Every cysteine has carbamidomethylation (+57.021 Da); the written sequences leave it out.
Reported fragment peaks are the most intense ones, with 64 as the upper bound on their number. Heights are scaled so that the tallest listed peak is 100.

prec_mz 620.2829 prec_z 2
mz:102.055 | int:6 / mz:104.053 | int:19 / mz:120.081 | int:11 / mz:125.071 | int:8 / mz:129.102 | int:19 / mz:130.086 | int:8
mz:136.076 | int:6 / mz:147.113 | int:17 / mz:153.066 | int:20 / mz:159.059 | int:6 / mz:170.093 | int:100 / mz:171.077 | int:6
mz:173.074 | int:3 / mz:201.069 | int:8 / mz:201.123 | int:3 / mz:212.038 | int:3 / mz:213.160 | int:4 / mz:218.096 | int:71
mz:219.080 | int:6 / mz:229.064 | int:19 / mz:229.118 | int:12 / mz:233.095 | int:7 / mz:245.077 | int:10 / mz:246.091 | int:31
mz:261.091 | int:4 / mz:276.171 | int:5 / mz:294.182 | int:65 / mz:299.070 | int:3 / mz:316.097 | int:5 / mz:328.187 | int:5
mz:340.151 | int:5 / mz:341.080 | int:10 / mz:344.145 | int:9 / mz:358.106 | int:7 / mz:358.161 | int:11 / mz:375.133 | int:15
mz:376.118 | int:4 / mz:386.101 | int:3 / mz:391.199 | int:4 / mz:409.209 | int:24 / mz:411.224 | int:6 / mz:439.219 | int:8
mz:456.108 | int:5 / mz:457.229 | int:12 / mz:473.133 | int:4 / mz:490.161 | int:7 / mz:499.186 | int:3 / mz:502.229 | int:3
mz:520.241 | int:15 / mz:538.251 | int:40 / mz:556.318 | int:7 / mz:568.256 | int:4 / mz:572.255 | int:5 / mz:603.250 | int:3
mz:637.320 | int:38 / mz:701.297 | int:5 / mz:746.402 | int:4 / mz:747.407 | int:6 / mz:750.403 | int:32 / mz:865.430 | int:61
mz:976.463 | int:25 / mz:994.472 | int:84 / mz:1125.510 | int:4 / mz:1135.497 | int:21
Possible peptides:
1) NMEDLVEDFK 70%
2) NMQ(deam)DLVEDFK 20%
Different peptides fit this precursor.
Observed mass: 1238.551 Da
Fragment annotation for the leading candidate: y1 147.113 | y2 294.182 | y3 409.209 | y4 538.251 | y5 637.320 | y6 750.403 | y7 865.430 | y8 994.472 | y9 1125.510 | b2 246.091 | b3 375.133 | b4 490.161 | b5 603.250 | y1-H2O 129.102 | y1-NH3 130.086 | y2-H2O 276.171 | y3-H2O 391.199 | y4-H2O 520.241 | y8-H2O 976.463 | b2-NH3 229.064 | b3-NH3 358.106 | b4-NH3 473.133 | a2 218.096 | int. DL-CO 201.123 | int. LV 213.160 | int. DL 229.118 | int. ME-CO 233.095 | int. ED 245.077 | int. ME 261.091 | int. DLV 328.187 | int. EDL-H2O 340.151 | int. VED 344.145 | int. EDL 358.161 | int. MED 376.118 | int. EDLV 457.229 | Imm-E 102.055 | Imm-M 104.053 | Imm-F 120.081

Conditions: Sample: Homo sapiens. Sample conditions: material: stimulated saliva; extract: LysC and trypsin digest; method: nano-LC C18 reversed phase, Q Exactive HF, top12 DDA HCD. Digestion of the proteins employed trypsin. Fragmentation mode: HCD.